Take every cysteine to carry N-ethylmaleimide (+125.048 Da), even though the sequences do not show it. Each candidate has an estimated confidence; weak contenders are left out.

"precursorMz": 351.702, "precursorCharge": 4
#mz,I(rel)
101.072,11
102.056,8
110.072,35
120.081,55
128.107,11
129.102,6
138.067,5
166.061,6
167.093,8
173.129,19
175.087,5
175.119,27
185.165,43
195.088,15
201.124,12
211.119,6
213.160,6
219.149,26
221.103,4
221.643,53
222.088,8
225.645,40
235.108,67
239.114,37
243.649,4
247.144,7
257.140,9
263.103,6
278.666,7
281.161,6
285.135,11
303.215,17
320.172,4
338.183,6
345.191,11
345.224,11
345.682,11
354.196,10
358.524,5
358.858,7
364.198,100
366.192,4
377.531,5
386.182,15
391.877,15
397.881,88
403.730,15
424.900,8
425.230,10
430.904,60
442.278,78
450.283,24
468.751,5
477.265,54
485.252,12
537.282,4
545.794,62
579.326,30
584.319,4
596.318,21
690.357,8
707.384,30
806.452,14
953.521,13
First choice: LVTHFVQEFKR (firm)
Modifications: none; Elemental formula: C66H102N18O16; Calculated mass: 1402.7721 Da; Bonds covered: 10 of 10; Stretches of unproven order: none
Peaks accounted for:
ion	m/z
y1	175.119
y2	303.215
y3	450.283
y3++	225.645
y4	579.326
y5	707.384
y5++	354.196
y6	806.452
y6++	403.730
y7	953.521
y7++	477.265
y8++	545.794
y8+++	364.198
y9++	596.318
y9+++	397.881
y10+++	430.904
b2	213.160
y4-H2O++	281.161
y5-NH3	690.357
y5-H2O++	345.191
y5-NH3++	345.682
y8-NH3++	537.282
b8-H2O++	468.751
a2	185.165
int. VT-CO	173.129
int. VT	201.124
int. TH-CO	211.119
int. FV-CO	219.149
int. TH-H2O	221.103
int. TH	239.114
int. FV	247.144
int. HF-CO	257.140
int. HF	285.135
int. VTH-H2O	320.172
int. VTH	338.183
int. THF	386.182
int. VTHF	485.252
Q immonium	101.072
E immonium	102.056
H immonium	110.072
F immonium	120.081

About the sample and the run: The sample analysed here came from Drosophila melanogaster. Digestion protease: trypsin. Acquisition: HCD on Q Exactive Plus.